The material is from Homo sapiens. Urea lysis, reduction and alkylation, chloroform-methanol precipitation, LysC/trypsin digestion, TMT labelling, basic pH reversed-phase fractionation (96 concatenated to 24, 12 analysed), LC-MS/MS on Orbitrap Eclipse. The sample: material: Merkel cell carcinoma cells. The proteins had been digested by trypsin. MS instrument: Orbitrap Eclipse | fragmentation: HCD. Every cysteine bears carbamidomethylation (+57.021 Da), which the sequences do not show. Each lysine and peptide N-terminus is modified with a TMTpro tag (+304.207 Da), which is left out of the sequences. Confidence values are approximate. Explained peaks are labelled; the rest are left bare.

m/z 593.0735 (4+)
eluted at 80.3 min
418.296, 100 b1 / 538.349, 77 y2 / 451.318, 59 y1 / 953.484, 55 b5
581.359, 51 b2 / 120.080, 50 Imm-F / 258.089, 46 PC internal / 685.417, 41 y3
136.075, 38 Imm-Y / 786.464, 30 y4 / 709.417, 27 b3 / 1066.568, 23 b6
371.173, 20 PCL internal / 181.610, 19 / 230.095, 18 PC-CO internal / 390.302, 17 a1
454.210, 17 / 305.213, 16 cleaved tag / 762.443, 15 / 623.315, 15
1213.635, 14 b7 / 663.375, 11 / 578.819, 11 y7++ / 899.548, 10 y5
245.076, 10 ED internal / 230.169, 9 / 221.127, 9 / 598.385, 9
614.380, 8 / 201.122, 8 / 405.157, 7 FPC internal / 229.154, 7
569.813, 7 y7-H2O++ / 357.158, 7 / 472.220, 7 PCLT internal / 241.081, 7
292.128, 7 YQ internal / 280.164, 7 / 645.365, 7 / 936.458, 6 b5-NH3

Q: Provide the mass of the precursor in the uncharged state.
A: Neutral mass: 2368.265 Da; formula: (m/z − 1.00728) × 4.

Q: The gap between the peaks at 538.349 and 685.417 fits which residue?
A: The difference is 147.068, which corresponds to phenylalanine (F), residue mass 147.068.

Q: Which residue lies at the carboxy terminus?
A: Lysine, i.e. K.

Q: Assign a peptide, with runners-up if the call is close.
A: IYQEDIFPCLTFSK - near certain

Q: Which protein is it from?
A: Rab-3A-interacting protein (RAB3IP, Q96QF0), residues 340 to 353.